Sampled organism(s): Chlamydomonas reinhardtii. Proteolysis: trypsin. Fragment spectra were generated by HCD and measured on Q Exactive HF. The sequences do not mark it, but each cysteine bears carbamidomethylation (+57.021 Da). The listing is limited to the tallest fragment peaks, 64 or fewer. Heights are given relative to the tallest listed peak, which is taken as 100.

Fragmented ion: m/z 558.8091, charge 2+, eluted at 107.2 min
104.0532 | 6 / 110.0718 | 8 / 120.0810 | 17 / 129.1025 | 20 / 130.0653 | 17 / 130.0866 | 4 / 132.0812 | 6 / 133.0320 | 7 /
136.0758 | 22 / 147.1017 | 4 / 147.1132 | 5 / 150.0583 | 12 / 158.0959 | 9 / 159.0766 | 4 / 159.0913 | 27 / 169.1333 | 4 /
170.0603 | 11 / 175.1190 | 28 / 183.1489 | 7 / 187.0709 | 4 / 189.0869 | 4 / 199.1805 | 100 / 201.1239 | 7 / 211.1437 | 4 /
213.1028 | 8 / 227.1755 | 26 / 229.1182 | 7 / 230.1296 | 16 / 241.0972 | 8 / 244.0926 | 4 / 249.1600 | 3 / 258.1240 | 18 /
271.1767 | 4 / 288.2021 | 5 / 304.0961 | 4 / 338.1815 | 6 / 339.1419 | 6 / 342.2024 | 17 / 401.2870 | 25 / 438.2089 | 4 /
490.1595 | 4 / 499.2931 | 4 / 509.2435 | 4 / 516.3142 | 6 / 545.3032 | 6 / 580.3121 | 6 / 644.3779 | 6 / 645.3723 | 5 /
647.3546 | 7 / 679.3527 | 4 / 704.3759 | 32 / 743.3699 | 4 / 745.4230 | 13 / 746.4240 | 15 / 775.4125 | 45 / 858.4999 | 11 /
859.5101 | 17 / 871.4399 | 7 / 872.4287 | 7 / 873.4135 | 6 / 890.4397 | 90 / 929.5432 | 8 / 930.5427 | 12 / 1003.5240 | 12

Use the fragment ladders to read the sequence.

For the precursor at m/z 558.8091 in charge state 2+, the neutral mass is 1115.604 Da.

y ladder (C-terminus first), start = water + proton (19.018):
y1 175.1190: +156.1012 = R
y2 288.2021: +113.0831 = L/I
y3 401.2870: +113.0849 = L/I
y4 516.3142: +115.0272 = D
y5 647.3546: +131.0404 = M
y6 704.3759: +57.0213 = G
y7 775.4125: +71.0366 = A
y8 890.4397: +115.0272 = D
y9 1003.5240: +113.0843 = L/I
From the last y ion to the intact peptide (MH+): 113.09 = L/I

b series, reading in from the N-terminus, initial value a proton (1.007):
b2 227.1755: +226.1682 = a mass that would fit L/I + L/I
b3 342.2024: +115.0269 = D

Peptide match LLDAGMDIIR; calc. mass 1115.601 Da. Caveat: nothing in these steps tells L from I.

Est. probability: 0.99
Interpreted peaks: 104.0532 immonium M, 159.0766 internal DA-CO, 175.1190 y1, 187.0709 internal DA, 199.1805 a2, 201.1239 internal LD-CO, 227.1755 b2, 229.1182 internal LD, 244.0926 internal DAG, 271.1767 y2-NH3, 288.2021 y2, 304.0961 internal GMD, 342.2024 b3, 401.2870 y3, 516.3142 y4, 647.3546 y5, 704.3759 y6, 775.4125 y7, 872.4287 y8-H2O, 873.4135 y8-NH3, 890.4397 y8, 1003.5240 y9
Probably co-isolated: WALTVEQLR, charge 2, m/z 558.32; its peaks: 258.1240 b2, 545.3032 y4, 745.4230 y6, 858.4999 y7, 929.5432 y8